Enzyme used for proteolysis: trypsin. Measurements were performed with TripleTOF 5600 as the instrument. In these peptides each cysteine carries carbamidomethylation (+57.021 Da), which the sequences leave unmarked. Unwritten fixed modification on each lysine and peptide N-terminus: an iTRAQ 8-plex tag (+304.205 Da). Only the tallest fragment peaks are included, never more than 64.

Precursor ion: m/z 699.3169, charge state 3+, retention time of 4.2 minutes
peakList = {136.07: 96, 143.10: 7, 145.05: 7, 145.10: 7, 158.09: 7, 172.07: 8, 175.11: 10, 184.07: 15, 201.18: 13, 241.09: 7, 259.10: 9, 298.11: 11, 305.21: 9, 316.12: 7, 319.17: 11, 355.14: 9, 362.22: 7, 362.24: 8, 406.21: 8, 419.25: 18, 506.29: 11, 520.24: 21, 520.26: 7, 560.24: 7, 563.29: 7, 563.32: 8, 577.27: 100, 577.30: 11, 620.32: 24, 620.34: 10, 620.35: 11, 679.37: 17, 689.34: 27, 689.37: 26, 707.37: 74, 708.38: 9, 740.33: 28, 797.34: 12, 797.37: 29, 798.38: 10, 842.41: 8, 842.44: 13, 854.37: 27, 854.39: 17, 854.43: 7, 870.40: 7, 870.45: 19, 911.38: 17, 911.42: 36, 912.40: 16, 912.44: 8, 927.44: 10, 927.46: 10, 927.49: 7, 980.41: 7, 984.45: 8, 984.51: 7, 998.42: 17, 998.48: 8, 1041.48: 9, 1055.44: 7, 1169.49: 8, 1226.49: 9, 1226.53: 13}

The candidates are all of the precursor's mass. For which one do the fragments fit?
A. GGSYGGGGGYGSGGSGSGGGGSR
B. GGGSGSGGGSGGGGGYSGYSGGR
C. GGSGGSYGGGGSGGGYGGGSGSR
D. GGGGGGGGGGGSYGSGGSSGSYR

Best fit: C

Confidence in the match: 99%
Peak annotations: 319.17 -> y3; 362.24 -> b1; 406.21 -> y4; 419.25 -> b2; 506.29 -> b3; 520.26 -> y6; 560.24 -> y7-NH3; 577.27 -> y7; 620.34 -> b5; 689.34 -> b6-H2O; 707.37 -> b6; 740.33 -> y8; 797.37 -> y9; 854.37 -> y10; 927.44 -> b8; 980.41 -> y12-H2O; 984.45 -> b9; 998.42 -> y12; 1041.48 -> b10; 1055.44 -> y13; 1169.49 -> y15; 1226.53 -> y16